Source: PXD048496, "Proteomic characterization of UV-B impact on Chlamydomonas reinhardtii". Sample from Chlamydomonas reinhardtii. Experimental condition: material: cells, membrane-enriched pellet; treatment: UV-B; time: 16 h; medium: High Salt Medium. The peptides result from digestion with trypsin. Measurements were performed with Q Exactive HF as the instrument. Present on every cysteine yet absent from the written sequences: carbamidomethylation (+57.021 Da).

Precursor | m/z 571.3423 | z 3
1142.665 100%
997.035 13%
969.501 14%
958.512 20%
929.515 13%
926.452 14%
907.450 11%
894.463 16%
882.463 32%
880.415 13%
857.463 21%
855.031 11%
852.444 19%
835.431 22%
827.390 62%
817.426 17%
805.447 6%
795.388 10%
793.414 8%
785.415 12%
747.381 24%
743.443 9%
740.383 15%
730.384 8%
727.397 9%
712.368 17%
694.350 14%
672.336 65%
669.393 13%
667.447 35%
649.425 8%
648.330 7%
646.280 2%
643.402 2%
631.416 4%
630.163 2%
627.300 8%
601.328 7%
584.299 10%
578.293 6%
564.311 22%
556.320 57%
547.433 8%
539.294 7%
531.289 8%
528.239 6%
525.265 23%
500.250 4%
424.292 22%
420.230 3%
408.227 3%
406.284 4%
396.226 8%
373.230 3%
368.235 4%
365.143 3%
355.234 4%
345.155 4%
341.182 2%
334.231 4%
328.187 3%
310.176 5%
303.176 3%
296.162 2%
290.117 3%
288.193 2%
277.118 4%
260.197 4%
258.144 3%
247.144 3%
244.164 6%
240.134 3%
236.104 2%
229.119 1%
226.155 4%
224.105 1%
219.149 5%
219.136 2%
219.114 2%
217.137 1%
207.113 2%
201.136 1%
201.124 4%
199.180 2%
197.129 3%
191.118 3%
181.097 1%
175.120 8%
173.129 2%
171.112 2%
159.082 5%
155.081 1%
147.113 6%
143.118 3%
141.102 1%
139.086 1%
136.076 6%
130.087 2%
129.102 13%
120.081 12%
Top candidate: unknown